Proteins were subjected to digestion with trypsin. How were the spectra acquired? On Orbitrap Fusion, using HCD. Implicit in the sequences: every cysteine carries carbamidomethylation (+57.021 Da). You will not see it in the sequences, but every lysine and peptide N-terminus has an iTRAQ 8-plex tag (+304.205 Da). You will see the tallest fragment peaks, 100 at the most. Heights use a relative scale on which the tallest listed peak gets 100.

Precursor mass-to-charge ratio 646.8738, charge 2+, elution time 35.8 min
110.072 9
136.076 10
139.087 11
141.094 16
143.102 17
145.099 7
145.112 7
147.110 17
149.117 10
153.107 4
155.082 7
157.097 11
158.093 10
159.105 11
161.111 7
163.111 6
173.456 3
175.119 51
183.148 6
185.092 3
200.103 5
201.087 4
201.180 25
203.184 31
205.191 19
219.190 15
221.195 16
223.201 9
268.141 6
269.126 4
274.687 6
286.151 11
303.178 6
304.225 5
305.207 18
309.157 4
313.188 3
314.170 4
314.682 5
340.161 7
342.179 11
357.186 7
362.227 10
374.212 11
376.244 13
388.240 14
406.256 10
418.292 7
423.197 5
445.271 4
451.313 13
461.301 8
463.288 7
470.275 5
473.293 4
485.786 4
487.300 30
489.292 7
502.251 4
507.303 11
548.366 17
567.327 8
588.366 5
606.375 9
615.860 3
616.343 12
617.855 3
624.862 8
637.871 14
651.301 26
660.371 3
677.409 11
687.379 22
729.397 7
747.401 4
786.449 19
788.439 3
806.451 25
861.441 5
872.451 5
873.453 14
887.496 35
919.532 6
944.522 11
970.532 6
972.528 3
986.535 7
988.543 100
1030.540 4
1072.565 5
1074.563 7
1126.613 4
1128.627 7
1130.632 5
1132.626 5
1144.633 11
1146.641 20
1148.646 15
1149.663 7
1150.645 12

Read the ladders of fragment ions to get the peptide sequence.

From precursor m/z 646.8738 and charge 2+, the neutral mass comes to 1291.733 Da.

Reading from the C-terminal end, the y series starts at water plus a proton (19.018):
y1 175.119: +156.101 = R
y2 303.178: +128.059 = Q
y3 374.212: +71.034 = A
y4 487.300: +113.088 = L/I
y5 616.343: +129.043 = E
y6 687.379: +71.036 = A
y7 786.449: +99.070 = V
y8 887.496: +101.047 = T
MH+ minus the last y ion: 405.24 = T with the terminal +304.21

Start at 1.007 (a proton) and follow the b series from the N-terminus:
b1 406.256: +405.249 = T with the terminal +304.21
b2 507.303: +101.047 = T
b3 606.375: +99.072 = V
b4 677.409: +71.034 = A
b5 806.451: +129.042 = E
b6 919.532: +113.081 = L/I
Whole peptide (MH+, less water) minus the last b ion: 355.20 = a gap (residues unknown)

TTVAELAQR, calculated mass 1291.740 Da, is the peptide that was matched. The masses do not tell L from I, so that choice is not read from the ladders.

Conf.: almost certain
Identified fragments:
y(1)	175.12
y(8)	887.50
y(4)	487.30
b(5)	806.45
y(6)	687.38
y(7)	786.45
p-H2O++	637.87
y(5)	616.34
y(2)-NH3	286.15
b(2)	507.30
y(3)	374.21
b(4)	677.41
y(1)-NH3	158.09
b(1)	406.26
b(3)	606.38
y(3)-NH3	357.19
b(2)-H2O	489.29
b(6)	919.53
y(2)	303.18
b(3)-H2O	588.37
y(4)-NH3	470.28
int(AEL)	314.17
b(5)-H2O	788.44
int(LAQ)	313.19